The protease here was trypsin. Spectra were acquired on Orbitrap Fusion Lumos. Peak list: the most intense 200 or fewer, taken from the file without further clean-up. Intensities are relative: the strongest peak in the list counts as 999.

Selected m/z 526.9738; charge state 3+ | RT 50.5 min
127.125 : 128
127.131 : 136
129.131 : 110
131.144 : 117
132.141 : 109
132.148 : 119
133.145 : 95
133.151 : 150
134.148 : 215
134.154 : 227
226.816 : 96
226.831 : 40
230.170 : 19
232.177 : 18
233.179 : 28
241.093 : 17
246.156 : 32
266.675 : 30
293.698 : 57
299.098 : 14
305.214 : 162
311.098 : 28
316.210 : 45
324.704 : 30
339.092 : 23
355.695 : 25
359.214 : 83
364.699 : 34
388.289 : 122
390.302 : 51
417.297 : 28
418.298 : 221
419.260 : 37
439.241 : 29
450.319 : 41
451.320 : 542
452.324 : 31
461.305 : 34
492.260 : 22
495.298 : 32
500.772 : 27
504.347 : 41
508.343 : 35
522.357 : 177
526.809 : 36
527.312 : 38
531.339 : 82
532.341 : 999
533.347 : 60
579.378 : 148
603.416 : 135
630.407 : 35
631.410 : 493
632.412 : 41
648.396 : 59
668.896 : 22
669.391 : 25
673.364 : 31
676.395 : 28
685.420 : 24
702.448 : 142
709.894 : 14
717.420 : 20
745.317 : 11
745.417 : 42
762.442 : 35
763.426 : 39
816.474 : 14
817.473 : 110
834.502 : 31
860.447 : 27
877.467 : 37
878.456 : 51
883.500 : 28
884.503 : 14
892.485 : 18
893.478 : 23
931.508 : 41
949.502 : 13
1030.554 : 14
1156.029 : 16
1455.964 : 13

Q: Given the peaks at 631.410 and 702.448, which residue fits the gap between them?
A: Spacing 71.038 -> alanine (A), residue mass 71.037.

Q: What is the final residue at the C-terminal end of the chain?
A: Lysine, K.

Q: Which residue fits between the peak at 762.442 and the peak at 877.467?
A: For a gap of 115.025, the match is aspartate (D), with residue mass 115.027.

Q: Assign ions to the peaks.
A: 532.341 = b2+, 451.320 = y1+, 631.410 = b3+, 134.154 = reporter, 418.298 = b1+, 134.148 = reporter, 522.357 = y2+, 305.214 = tag ion, 133.151 = reporter, 579.378 = y3+, 702.448 = b4+, 127.131 = reporter, 603.416 = a3+, 127.125 = reporter, 132.148 = reporter, 131.144 = reporter, 129.131 = reporter, 817.473 = b5+, 132.141 = reporter, 133.145 = reporter, 533.347 = b2+ M+1, 648.396 = y4+, 390.302 = a1+, 745.417 = y5-NH3+, 504.347 = a2+, 931.508 = b6+, 632.412 = b3+ M+1, 877.467 = y6+, 762.442 = y5+, 452.324 = y1+ M+1, 324.704 = y4++, 439.241 = y6++, 860.447 = y6-NH3+, 685.420 = b4-NH3+, 241.093 = internal NS(-18.01)G, 1030.554 = y8-NH3+, 299.098 = internal DNS(-18.01)

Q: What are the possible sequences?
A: (+304.21)-LNVADNS(-18.01)GAK(+304.21)
Confidence: 90%

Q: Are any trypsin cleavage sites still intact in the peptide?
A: There are none.

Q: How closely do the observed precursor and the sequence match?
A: The theoretical m/z is 526.9747, which gives an error of -1.7 ppm.

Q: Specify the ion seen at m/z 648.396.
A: What appears at m/z 648.396 is y4+, namely the last 4 residues (SGAK), charge 1+.